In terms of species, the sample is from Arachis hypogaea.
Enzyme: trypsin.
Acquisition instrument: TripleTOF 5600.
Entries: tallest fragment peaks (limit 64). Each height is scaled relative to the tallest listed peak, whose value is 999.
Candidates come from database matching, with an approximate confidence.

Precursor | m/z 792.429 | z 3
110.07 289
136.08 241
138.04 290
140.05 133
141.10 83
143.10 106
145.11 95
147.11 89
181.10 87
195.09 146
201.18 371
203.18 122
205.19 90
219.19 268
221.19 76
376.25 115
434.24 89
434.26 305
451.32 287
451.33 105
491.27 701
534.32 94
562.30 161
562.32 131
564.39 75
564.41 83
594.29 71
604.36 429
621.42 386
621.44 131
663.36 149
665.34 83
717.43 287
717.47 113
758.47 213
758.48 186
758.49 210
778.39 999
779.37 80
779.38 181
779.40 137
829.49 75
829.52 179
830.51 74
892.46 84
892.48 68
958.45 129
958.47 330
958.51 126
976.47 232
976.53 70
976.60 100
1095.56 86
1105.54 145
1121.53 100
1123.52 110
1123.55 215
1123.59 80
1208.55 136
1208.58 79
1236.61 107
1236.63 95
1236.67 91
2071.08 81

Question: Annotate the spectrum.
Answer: 451.32: y1 +K[iTRAQ8plex]; 564.41: y2 +L; 621.42: y3 +G; 758.48: y4 +H; 829.52: y5 +A; 976.60: y6 +F; 434.26: b1 +[iTRAQ8plex]-E; 491.27: b2 +G; 562.32: b3 +A; 663.36: b4 +T; 778.39: b5 +D; 976.47: b7 +PT; 1123.55: b8 +F; 1236.63: b9 +L; 958.47: b7-H2O; 1105.54: b8-H2O; 534.32: a3; 1095.56: a8; 195.09: internal-HG; 110.07: immonium H; 136.08: immonium Y

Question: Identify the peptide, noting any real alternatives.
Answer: [iTRAQ8plex]-EGATDPTFLYFAHGLK[iTRAQ8plex]
Assignment confidence: 99%

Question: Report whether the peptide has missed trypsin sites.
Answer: No missed cleavages.

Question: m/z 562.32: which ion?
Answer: The peak at m/z 562.32 is the ion b3, which here means the first 3 residues (EGA), charge 1+.

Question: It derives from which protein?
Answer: Translationally-controlled tumor protein homolog (DS421_19g652280, A0A6B9VAY7), residues 236 to 251; number of other genes with the same peptide: 3.

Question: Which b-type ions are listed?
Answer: b1, b2, b3, b4, b5, b7, b8 and b9.